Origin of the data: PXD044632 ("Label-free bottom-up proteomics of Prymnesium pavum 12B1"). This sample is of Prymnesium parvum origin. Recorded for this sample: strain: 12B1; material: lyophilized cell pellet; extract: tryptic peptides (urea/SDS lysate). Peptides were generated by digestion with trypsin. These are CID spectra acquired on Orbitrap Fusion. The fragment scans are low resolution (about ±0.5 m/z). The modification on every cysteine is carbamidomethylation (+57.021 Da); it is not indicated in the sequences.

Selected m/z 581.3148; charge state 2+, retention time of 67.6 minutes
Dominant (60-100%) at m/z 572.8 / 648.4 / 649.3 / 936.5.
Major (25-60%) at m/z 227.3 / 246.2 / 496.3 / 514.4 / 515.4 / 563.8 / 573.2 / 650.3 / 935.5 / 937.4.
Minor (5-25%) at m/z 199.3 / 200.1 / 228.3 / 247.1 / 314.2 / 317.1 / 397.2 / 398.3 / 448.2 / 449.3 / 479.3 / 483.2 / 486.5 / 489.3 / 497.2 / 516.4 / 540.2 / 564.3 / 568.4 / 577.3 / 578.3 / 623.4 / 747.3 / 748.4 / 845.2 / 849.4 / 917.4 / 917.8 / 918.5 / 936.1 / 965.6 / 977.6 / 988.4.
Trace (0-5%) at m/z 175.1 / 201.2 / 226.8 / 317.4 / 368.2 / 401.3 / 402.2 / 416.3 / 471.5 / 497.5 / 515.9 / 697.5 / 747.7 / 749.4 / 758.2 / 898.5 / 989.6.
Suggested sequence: ILSTVAEMAAR - 0.99
Formula: C49H88N14O16S | Order taken from the database: T4-V5
Peak labels:
572.8 → p-H2O++
648.4 → y(6)
514.4 → b(5)
935.5 → y(9)
496.3 → b(5)-H2O
246.2 → y(2)
227.3 → b(2)
199.3 → a(2)
577.3 → y(5)
917.4 → y(9)-H2O
448.2 → y(4)
314.2 → b(3)
578.3 → y(5) 13C
317.1 → y(3)
898.5 → b(9)-H2O
175.1 → y(1)